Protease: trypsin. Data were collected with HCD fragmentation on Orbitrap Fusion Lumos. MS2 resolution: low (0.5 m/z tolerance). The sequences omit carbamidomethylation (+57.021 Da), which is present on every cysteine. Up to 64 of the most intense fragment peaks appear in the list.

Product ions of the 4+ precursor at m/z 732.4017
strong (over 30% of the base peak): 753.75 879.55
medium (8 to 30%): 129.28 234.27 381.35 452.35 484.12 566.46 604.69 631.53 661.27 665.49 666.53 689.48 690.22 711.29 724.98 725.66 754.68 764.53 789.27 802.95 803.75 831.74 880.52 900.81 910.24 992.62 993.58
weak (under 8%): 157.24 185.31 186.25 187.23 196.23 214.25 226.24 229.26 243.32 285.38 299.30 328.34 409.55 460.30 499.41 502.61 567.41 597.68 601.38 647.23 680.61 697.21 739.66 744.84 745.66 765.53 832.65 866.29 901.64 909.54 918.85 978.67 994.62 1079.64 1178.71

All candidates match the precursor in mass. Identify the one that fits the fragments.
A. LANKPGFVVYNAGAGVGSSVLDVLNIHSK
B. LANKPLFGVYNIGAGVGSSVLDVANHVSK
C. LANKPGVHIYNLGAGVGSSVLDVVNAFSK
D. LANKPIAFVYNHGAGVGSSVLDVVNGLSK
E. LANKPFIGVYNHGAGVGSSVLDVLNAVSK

Candidate C.

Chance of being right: 99%
Marked peaks:
y1-H2O: 129.28
a2: 157.24
b2: 185.31
b4++: 214.25
y2: 234.27
b3: 299.30
y3: 381.35
y4: 452.35
y5: 566.46
y5 13C: 567.41
b11++: 604.69
b12++: 661.27
y6: 665.49
y6 13C: 666.53
b7: 680.61
b13++: 689.48
b14++: 724.98
b15++: 753.75
y7: 764.53
y7 13C: 765.53
b16++: 802.95
b17++: 831.74
y8: 879.55
y8 13C: 880.52
b19++: 918.85
y9: 992.62
y9 13C: 993.58
y11: 1178.71